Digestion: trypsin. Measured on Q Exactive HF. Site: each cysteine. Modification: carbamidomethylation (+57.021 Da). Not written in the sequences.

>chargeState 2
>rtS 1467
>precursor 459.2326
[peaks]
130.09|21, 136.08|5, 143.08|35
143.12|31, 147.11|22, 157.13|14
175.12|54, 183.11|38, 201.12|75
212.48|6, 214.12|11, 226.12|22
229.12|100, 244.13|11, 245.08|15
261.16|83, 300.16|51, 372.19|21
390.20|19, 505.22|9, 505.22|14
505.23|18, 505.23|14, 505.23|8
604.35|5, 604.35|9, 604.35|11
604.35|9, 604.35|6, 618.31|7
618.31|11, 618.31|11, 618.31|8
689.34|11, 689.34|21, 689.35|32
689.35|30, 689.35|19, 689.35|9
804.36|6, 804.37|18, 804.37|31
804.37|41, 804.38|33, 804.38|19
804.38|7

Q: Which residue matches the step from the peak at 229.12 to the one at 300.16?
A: Taking the difference yields 71.04, in agreement with alanine (A), residue mass 71.04.

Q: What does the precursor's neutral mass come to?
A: From (m/z − 1.00728) × 2 we get 916.451 Da.

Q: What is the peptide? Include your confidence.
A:
  IDALN(deam)ENK: secure

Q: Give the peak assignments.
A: 229.12 = b2; 261.16 = y2; 201.12 = a2; 300.16 = b3; 804.37 = y7; 689.35 = y6; 147.11 = y1; 372.19 = y3-H2O; 130.09 = y1-NH3; 390.20 = y3; 505.23 = y4; 245.08 = internal N(deam)E; 244.13 = y2-NH3; 618.31 = y5

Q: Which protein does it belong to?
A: Beta-lactoglobulin (LGB, P02754, Bos taurus), residues 100 to 107.